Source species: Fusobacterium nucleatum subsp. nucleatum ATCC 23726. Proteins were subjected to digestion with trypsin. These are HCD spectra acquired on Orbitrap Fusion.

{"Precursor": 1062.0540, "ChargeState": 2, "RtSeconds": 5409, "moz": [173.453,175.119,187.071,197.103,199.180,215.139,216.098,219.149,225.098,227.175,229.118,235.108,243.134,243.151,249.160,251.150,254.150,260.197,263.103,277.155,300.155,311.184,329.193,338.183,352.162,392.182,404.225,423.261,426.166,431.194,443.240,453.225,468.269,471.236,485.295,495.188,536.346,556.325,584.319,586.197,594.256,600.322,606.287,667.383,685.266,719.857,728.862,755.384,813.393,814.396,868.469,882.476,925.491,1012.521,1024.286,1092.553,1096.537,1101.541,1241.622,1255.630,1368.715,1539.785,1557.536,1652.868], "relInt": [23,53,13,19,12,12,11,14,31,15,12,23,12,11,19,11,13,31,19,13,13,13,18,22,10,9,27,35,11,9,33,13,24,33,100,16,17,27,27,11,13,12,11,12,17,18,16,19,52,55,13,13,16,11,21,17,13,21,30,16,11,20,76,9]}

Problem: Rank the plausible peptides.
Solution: FVSHLGNLGSTQNTMLYLK
Certainty: confident

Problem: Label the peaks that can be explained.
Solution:
219.149 a2
260.197 y2
338.183 SHL internal
423.261 y3
443.240 a4
453.225 b4-18
471.236 b4
536.346 y4
556.325 a5
584.319 b5
667.383 y5
719.857 b14-18(2+)
728.862 b14(2+)
755.384 b7
868.469 b8
882.476 y7
925.491 b9
1012.521 b10
1096.537 b11-17
1241.622 b12
1255.630 y11
1368.715 y12
1539.785 y14
1652.868 y15